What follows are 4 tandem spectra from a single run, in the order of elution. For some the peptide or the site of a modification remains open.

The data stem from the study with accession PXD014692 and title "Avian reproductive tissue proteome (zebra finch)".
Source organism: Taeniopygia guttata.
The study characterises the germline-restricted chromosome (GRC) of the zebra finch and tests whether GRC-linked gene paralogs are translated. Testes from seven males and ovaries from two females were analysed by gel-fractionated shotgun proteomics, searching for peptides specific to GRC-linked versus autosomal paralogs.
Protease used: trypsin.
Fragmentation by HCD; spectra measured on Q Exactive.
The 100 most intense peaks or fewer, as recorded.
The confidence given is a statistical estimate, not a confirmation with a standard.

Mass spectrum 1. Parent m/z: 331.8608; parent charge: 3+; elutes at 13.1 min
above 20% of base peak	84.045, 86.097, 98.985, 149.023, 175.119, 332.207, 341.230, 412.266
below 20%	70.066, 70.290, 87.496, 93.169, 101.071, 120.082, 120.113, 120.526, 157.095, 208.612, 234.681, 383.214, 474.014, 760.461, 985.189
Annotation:
* 84.045 = imm Q-NH3
* 86.097 = imm L/I
* 101.071 = imm Q
* 175.119 = y1
* 341.230 = b3
* 383.214 = y3
* 412.266 = b4
Sequences that fit:
#1 RAIAQAAHR 80%

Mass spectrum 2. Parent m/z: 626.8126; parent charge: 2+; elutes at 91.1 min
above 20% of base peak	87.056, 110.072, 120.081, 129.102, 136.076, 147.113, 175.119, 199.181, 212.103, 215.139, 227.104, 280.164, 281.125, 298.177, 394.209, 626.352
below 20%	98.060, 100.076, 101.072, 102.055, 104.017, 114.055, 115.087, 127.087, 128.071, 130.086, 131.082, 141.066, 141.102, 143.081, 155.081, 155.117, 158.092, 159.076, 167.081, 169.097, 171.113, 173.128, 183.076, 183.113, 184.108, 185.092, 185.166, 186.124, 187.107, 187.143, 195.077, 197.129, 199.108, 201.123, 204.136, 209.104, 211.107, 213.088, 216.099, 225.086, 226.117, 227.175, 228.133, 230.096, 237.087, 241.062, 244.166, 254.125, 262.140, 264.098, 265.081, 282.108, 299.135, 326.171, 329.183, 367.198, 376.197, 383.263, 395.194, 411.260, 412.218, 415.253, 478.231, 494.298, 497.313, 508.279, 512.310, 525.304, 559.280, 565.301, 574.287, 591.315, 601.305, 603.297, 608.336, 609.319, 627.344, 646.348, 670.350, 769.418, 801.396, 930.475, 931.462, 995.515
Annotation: no assignments
Sequences that fit: unidentified

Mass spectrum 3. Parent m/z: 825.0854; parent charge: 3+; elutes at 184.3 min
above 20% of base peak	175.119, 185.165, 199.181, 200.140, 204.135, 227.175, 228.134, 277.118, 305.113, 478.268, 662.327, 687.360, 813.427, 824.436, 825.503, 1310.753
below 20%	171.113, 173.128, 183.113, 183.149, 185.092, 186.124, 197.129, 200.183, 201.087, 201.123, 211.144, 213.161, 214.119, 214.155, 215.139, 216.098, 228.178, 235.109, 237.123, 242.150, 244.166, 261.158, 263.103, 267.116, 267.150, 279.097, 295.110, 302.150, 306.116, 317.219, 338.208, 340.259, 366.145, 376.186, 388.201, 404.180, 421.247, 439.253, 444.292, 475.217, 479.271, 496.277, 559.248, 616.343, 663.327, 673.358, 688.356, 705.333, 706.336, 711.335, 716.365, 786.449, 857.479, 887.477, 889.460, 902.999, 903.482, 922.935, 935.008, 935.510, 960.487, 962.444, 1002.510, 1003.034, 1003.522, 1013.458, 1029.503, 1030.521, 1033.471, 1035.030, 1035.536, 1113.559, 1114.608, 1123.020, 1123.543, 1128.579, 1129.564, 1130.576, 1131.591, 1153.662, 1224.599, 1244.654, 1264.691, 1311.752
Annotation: no assignments
Sequences that fit: no confident match

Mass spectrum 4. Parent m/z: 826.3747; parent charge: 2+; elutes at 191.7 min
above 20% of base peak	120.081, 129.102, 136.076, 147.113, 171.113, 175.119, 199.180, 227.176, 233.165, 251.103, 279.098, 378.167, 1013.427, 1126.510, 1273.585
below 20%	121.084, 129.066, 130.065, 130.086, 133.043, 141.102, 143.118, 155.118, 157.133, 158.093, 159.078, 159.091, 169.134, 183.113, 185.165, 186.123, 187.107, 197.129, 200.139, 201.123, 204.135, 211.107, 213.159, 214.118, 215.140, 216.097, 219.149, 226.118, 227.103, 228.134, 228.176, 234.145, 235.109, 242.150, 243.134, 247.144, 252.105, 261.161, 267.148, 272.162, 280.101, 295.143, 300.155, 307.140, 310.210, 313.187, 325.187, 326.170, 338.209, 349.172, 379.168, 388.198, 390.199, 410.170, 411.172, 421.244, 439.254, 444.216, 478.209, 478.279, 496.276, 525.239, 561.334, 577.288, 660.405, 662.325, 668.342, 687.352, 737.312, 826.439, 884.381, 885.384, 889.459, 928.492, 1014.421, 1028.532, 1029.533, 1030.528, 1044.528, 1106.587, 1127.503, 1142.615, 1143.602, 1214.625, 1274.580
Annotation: no assignments
Sequences that fit: unassigned